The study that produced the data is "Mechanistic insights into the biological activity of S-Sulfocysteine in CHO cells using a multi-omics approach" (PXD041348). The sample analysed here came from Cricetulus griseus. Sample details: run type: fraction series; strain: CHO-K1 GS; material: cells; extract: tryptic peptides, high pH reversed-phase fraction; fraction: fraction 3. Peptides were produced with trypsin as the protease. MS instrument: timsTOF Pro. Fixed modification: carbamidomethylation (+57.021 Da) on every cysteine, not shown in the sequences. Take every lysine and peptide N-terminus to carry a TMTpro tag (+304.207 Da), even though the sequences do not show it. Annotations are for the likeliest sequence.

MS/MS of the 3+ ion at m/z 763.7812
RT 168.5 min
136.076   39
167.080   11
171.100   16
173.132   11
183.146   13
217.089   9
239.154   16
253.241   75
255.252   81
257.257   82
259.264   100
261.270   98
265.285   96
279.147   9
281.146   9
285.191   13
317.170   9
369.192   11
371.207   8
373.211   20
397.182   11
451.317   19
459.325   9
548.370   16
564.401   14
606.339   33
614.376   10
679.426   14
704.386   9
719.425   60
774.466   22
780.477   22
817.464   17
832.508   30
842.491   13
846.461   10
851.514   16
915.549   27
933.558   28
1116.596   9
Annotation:
451.317 → y_1 +K
564.401 → y_2 +L
679.426 → y_3 +D
780.477 → y_4 +T
851.514 → y_5 +A
842.491 → y_12^2
606.339 → b_3 +DSV
719.425 → b_4 +L
832.508 → b_5 +L
933.558 → b_6 +T
915.549 → b_6-H2O
136.076 → Imm-Y
Putative peptide: DSVLLTLQTYATDLK (0.99)
Chemical formula: C91[13C]14H175N19[15N]4O32
Mass error: +4.1 ppm
Share of listed intensity explained: 28%
Cleavages seen: 9 of 14
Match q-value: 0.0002
Measured neutral mass: 2288.322 Da
Residues the ladder does not order: D1-V3, L7-Y10